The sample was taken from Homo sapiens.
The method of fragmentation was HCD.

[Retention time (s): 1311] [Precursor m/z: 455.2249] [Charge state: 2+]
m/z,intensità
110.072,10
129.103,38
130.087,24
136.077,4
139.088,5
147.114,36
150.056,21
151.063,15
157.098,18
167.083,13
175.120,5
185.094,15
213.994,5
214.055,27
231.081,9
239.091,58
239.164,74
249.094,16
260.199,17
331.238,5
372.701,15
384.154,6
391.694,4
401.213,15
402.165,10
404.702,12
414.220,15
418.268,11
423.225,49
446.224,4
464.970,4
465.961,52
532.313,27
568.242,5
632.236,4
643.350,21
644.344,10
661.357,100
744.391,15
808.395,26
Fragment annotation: 129.103 y1-H2O; 130.087 y1-NH3; 147.114 y1; 185.094 b2-CH4SO; 231.081 b2-H2O; 249.094 b2; 260.199 y2; 331.238 y3; 372.701 y7-CH4SO++; 402.165 int ENSA; 404.702 y7++; 418.268 y4; 423.225 p-CH4SO++; 446.224 p-H2O++; 532.313 y5; 632.236 b6-H2O; 643.350 y6-H2O; 661.357 y6; 744.391 y7-CH4SO; 808.395 y7
Peptide matches:
1. TM(+15.99)ENSAIK (firm, 99%)
Modified residues: oxidation on M2; Molecular formula: C36H64N10O15S; Calculated mass: 908.4273 Da; Bonds covered: 7 of 7; Protein match: Serine/threonine-protein phosphatase with EF-hands 1 (PPEF1, O14829); Organism: Homo sapiens